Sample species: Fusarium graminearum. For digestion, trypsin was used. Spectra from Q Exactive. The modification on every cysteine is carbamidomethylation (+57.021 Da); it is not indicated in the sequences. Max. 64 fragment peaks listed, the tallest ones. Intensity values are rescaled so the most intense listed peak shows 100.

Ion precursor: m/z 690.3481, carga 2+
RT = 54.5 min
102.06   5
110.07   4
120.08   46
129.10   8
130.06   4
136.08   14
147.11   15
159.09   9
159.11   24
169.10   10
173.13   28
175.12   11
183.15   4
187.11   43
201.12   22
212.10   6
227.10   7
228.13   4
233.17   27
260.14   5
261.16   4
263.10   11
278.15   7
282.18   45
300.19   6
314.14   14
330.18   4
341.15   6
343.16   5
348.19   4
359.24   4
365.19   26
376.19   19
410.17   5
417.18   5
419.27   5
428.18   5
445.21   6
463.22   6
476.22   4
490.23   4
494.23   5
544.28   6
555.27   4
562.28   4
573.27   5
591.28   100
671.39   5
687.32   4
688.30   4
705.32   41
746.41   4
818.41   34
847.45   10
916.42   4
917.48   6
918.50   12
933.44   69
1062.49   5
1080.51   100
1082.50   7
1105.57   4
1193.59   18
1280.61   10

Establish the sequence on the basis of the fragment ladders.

The 2+ precursor at m/z 690.3481 corresponds to a neutral mass of 1378.682 Da.

y ladder as read from the C-terminus, with water plus a proton (19.018) as the base:
y1 147.11: +128.09 = K
y2 278.15: +131.04 = M
y3 365.19: +87.04 = S
y4 494.23: +129.04 = E
y5 591.28: +97.05 = P
y6 705.32: +114.04 = N
y7 818.41: +113.09 = L/I
y8 933.44: +115.03 = D
y9 1080.51: +147.07 = F
y10 1193.59: +113.08 = L/I
y11 1280.61: +87.02 = S
Subtracting the last y ion from MH+: 99.08 = V

Reading from the N-terminal end, the b series starts at a proton (1.007):
b2 187.11: +186.10 = perhaps S + V (order unknown)
b3 300.19: +113.08 = L/I
b5 562.28: +262.09 = perhaps D + F, or M + M (order unknown)

Peptide: VSIFDINPESMK | calculated mass: 1378.680 Da. The ladders do not distinguish L from I.

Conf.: confident, 99%
Annotated peaks: [(102.06, "imm(E)"), (120.08, "imm(F)"), (129.10, "y1-H2O"), (147.11, "y1"), (159.11, "a2"), (169.10, "b2-H2O"), (173.13, "int. SI-CO"), (187.11, "b2"), (201.12, "int. SI"), (212.10, "int. NP"), (227.10, "int. PE"), (228.13, "int. IN"), (233.17, "int. IF-CO"), (261.16, "int. IF"), (263.10, "int. FD"), (278.15, "y2"), (282.18, "b3-H2O"), (300.19, "b3"), (314.14, "int. PES"), (330.18, "int. SIF-H2O"), (341.15, "int. NPE"), (343.16, "int. DIN"), (348.19, "int. SIF"), (365.19, "y3"), (376.19, "int. IFD"), (428.18, "int. NPES"), (476.22, "y4-H2O"), (490.23, "int. FDIN"), (494.23, "y4"), (544.28, "b5-H2O"), (562.28, "b5"), (573.27, "y5-H2O"), (591.28, "y5"), (687.32, "y6-H2O"), (688.30, "y6-NH3"), (705.32, "y6"), (818.41, "y7"), (916.42, "y8-NH3"), (933.44, "y8"), (1062.49, "y9-H2O"), (1080.51, "y9"), (1193.59, "y10"), (1280.61, "y11")]